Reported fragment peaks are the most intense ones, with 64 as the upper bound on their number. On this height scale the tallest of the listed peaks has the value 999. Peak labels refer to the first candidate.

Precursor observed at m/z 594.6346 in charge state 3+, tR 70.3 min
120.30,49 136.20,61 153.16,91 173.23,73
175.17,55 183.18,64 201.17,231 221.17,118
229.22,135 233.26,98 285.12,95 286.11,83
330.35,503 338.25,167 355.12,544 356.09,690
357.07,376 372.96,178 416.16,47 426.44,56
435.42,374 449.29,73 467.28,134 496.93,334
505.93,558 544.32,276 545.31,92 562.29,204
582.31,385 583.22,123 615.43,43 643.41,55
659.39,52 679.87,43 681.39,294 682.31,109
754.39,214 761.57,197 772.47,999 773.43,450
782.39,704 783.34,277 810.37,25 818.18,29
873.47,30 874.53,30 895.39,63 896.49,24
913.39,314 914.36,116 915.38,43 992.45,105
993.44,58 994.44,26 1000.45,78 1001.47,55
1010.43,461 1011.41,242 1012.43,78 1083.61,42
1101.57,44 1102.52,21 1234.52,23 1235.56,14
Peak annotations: 772.47 = b6; 782.39 = y6; 505.93 = y8 2+; 330.35 = b5 2+; 1010.43 = y8; 773.43 = b6 13C; 582.31 = y4; 435.42 = b7 2+; 496.93 = y8-H2O 2+ or y12 3+; 913.39 = y7; 681.39 = y5; 783.34 = y6 13C; 544.32 = b4-H2O; 1011.41 = y8 13C; 754.39 = b6-H2O; 562.29 = b4 or y9 2+; 338.25 = y2; 467.28 = y3; 583.22 = y4 13C; 914.36 = y7 13C; 682.31 = y5 13C; 992.45 = y8-H2O; 1000.45 = b8; 895.39 = y7-H2O; 136.20 = immonium Y; 426.44 = b7-H2O 2+; 175.17 = y1; 1001.47 = b8 13C; 659.39 = b5; 1101.57 = b9; 1083.61 = b9-H2O; 896.49 = y7-H2O 13C; 1102.52 = b9 13C
Best candidate: EYRIPLPMTVDEYR
P(correct): 99%
Precursor mass error: +0.1 ppm
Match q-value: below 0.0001
Protein match: Membrane-associated phosphatidylinositol transfer protein 2 (Pitpnm2, Q6ZPQ6)
Species: Mus musculus
Precursor neutral mass: 1780.882 Da
Residues whose order the peaks leave open: E1-P5

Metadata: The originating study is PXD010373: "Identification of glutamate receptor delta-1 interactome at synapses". Sample organism: Mus musculus. Conditions of this sample: strain: Swiss; material: brain synaptic membrane fraction; time: postnatal day 15; extract: immunoprecipitation, on-bead tryptic digest. Digestion enzyme: trypsin. Note that the data were acquired on Orbitrap Fusion Lumos with HCD fragmentation. Fragments were measured at unit resolution, so match them within 0.5 m/z.